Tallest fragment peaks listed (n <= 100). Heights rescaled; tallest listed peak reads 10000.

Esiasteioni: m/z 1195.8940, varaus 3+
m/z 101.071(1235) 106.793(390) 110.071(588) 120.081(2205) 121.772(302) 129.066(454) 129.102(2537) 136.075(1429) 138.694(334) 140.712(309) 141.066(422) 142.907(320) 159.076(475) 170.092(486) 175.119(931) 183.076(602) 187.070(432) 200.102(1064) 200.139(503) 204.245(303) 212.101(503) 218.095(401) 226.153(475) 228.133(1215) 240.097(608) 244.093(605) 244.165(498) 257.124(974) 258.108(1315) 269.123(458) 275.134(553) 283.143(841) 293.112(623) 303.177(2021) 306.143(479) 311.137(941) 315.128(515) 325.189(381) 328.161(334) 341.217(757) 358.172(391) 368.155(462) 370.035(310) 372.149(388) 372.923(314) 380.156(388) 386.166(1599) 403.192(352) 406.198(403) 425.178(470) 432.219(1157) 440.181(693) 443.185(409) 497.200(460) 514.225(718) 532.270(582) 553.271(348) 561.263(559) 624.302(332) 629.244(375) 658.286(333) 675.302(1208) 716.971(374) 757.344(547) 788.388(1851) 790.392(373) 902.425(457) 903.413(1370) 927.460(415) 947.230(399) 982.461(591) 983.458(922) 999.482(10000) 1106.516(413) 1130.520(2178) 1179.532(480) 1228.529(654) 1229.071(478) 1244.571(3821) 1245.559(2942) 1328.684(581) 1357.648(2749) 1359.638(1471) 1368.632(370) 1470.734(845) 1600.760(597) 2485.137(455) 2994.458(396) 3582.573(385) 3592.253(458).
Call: ADAQQN(deam)KFN(deam)KDQQSAFYEILNMPNLNEEQR - unlikely, 35%; ADAQQN(deam)KFNKDQQ(deam)SAFYEILNMPNLNEEQR - unlikely, 25%; ADAQQN(deam)KFNKDQ(deam)QSAFYEILNMPNLNEEQR - unlikely, 25%
Localization is not certain.
Measured neutral mass: 3584.660 Da
Fragment ions, taking the likeliest candidate:
- imm(Q), 101.07
- imm(F), 120.08
- imm(Y), 136.08
- a2, 159.08
- y1, 175.12
- b2, 187.07
- int AQ, 200.10
- int LN-CO, 200.14
- int PN, 212.10
- int LN, 228.13
- b3-H2O, 240.10
- int QN(deam), 244.09
- int QQ, 257.12
- b3, 258.11
- int FY-CO, 283.14
- int YE, 293.11
- y2, 303.18
- int SAF, 306.14
- int FY, 311.14
- int DAQ, 315.13
- int PNL, 325.19
- int AQQ, 328.16
- int ILN, 341.22
- a4, 358.17
- b4-H2O, 368.16
- int QQN(deam), 372.15
- b4, 386.17
- int YEI, 406.20
- y3, 432.22
- int FYE, 440.18
- int DAQQ, 443.19
- b5-NH3, 497.20
- b5, 514.23
- y4, 561.26
- b6, 629.24
- y5-NH3, 658.29
- y5, 675.30
- b7, 757.34
- y6, 788.39
- y7, 902.43
- b16-H2O(2+), 903.41
- y8-NH3, 982.46
- y8, 999.48
- y9, 1130.52
- y10, 1244.57
- y11, 1357.65
- y12, 1470.73
- y26(2+), 1600.76

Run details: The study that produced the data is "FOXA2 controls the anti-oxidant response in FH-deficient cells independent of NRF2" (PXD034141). Sample source (organism): Mus musculus. The sample: strain: Fh1-/- clone 1 cell line; material: cells; genotype: Fh1 knockout; treatment: normal IgG pull-down; time: 48 hours culture; extract: RIME immunoprecipitation, on-bead tryptic digest. The enzyme used for digestion was trypsin. Acquisition details: instrument Q Exactive HF, fragmentation HCD.